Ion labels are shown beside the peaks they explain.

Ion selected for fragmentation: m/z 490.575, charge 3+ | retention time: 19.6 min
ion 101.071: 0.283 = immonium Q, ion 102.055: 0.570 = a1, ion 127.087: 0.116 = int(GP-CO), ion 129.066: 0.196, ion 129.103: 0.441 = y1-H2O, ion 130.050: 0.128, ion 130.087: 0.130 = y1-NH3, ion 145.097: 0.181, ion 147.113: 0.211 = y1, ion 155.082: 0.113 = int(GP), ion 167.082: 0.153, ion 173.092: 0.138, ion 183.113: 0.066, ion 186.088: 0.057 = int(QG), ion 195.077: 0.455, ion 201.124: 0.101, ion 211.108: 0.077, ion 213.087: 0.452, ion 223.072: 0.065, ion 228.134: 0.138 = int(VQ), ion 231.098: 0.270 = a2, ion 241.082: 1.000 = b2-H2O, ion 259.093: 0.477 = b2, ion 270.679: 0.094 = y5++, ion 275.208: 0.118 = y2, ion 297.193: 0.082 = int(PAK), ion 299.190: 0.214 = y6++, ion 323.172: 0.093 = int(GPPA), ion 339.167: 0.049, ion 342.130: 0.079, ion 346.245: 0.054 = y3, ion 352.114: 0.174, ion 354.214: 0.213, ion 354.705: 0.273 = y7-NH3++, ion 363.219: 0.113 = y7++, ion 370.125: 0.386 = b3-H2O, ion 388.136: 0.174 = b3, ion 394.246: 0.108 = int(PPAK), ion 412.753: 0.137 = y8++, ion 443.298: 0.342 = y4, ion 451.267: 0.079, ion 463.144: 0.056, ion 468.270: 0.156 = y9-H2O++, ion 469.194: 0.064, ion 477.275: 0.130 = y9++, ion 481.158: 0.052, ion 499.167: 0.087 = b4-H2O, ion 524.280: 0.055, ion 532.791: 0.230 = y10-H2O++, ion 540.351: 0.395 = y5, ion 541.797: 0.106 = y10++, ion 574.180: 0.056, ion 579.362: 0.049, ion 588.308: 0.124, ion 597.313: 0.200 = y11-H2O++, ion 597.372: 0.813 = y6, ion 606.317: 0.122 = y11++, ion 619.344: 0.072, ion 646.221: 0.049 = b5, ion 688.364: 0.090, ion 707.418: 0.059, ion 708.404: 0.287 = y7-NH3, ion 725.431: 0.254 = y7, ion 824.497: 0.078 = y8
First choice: EEEEEVQGPPAKK
Confidence in the match: 0.99
Mods: none | Elemental formula: C62H100N16O25 | Matched intensity: 73% | Backbone bonds with an ion: 11 of 12 | Precursor neutral mass: 1468.703 Da | Order taken from the database: none

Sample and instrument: Species sampled: Homo sapiens. Ion dissociation was performed by HCD.